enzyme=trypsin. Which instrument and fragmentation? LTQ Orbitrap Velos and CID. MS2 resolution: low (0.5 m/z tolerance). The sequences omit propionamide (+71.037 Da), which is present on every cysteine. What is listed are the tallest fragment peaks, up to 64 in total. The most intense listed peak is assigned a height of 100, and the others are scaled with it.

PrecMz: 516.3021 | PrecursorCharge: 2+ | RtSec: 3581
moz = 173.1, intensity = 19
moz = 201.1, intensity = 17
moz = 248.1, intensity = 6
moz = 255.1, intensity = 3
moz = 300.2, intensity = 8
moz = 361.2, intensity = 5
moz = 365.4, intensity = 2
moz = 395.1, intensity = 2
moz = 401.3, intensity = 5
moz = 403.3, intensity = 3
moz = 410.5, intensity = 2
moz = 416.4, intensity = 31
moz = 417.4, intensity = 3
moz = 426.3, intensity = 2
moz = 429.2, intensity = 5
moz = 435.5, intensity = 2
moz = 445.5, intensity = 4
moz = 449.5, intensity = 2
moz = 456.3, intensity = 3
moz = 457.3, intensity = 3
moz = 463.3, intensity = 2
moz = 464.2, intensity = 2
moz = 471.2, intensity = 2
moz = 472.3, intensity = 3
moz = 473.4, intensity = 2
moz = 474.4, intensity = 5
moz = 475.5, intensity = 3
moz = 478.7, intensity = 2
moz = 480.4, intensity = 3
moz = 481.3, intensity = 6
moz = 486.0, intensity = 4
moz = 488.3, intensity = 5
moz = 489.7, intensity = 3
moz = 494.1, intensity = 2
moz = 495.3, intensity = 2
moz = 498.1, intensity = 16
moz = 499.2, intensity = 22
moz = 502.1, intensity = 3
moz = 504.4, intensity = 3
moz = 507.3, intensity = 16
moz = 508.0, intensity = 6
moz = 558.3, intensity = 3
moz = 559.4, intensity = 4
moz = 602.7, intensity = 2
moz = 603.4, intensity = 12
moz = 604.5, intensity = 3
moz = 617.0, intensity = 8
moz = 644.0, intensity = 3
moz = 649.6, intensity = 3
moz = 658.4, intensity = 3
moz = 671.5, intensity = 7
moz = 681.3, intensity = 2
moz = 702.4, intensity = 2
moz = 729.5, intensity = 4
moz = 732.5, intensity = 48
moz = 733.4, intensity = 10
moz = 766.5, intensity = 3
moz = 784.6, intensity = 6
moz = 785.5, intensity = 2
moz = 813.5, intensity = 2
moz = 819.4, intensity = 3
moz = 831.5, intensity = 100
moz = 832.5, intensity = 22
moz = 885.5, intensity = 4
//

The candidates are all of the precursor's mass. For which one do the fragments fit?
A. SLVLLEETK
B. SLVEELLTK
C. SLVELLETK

Option B: SLVEELLTK.

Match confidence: very strong, 99%
Matched peaks: 173.1 is a2, 201.1 is b2, 300.2 is b3, 361.2 is y3, 401.3 is a4, 416.4 is y7^2, 429.2 is b4, 474.4 is y4, 507.3 is p-18^2, 558.3 is b5, 603.4 is y5, 604.5 is y5 iso1, 671.5 is b6, 732.5 is y6, 733.4 is y6 iso1, 766.5 is b7-18, 784.6 is b7, 785.5 is b7 iso1, 813.5 is y7-18, 831.5 is y7, 832.5 is y7 iso1, 885.5 is b8